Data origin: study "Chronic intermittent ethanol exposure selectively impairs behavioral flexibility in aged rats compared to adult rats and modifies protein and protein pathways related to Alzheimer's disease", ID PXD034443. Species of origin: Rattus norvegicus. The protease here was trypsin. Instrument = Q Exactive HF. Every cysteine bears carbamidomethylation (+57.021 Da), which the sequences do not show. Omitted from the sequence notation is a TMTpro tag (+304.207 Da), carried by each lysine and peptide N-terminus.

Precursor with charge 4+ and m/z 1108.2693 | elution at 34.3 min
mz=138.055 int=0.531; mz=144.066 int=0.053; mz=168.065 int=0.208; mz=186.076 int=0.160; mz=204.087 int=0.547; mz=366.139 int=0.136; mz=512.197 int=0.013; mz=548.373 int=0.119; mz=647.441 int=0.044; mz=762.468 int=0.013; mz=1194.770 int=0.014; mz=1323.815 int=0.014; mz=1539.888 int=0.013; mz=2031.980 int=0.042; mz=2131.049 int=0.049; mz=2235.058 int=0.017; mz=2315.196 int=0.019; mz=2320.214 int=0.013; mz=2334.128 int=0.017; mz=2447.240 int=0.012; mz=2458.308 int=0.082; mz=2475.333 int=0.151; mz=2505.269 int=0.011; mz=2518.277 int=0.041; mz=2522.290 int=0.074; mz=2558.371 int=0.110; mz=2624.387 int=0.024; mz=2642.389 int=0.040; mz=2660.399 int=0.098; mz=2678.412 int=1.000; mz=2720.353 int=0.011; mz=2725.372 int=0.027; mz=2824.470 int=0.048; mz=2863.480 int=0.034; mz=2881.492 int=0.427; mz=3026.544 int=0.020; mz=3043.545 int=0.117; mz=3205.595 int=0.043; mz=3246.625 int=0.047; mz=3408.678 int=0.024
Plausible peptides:
* GSCVNNSEEKDVPK carrying about 1955 Da of N-glycan of unsettled composition (0.90)
Fragment assignments:
| m/z | ion |
|---|---|
| 138.055 | HexNAc fragment |
| 144.066 | HexNAc fragment |
| 168.065 | HexNAc-2H2O |
| 186.076 | HexNAc-H2O |
| 204.087 | HexNAc |
| 366.139 | HexHexNAc |
| 548.373 | y2 |
| 647.441 | y3 |
| 762.468 | y4 |
| 1194.770 | y5 |
| 1323.815 | y6 |
| 1539.888 | y8 |
| 2475.333 | Y0 |
| 2678.412 | Y1 |
| 2881.492 | Y2 |
| 3043.545 | Y3 |
| 3205.595 | Y4 |